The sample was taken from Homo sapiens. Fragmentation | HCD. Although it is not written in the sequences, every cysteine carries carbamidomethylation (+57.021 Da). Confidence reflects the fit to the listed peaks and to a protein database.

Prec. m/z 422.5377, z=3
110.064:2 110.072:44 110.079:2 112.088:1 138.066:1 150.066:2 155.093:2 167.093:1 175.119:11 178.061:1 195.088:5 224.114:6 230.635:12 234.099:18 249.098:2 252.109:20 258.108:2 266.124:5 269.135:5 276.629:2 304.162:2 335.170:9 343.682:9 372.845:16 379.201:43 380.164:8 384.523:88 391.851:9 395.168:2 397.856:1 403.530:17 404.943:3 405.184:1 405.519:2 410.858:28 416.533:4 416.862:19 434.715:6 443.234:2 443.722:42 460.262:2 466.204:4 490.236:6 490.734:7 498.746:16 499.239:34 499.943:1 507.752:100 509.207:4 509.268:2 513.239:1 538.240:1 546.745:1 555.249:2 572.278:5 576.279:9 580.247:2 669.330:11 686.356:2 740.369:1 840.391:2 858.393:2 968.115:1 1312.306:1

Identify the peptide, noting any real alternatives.
  GGHQEAPERER [secure]

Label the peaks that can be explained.
Imm-H at 110.072 | Imm-R-NH3 at 112.088 | int. GH-CO at 167.093 | y1 at 175.119 | int. GH at 195.088 | a3 at 224.114 | y3++ at 230.635 | b3-H2O at 234.099 | b3 at 252.109 | int. QE at 258.108 | int. HQ at 266.124 | y2 at 304.162 | y5-NH3++ at 335.170 | y5++ at 343.682 | y6++ at 379.201 | b4 at 380.164 | y9+++ at 384.523 | int. HQE at 395.168 | y10+++ at 403.530 | p-H2O+++ at 416.533 | p-NH3+++ at 416.862 | y7-H2O++ at 434.715 | y3-NH3 at 443.234 | y7++ at 443.722 | y3 at 460.262 | int. HQEA at 466.204 | y8-H2O++ at 498.746 | y8-NH3++ at 499.239 | y8++ at 507.752 | b5 at 509.207 | y4-NH3 at 572.278 | y9++ at 576.279 | b6 at 580.247 | y5-NH3 at 669.330 | y5 at 686.356 | y6-NH3 at 740.369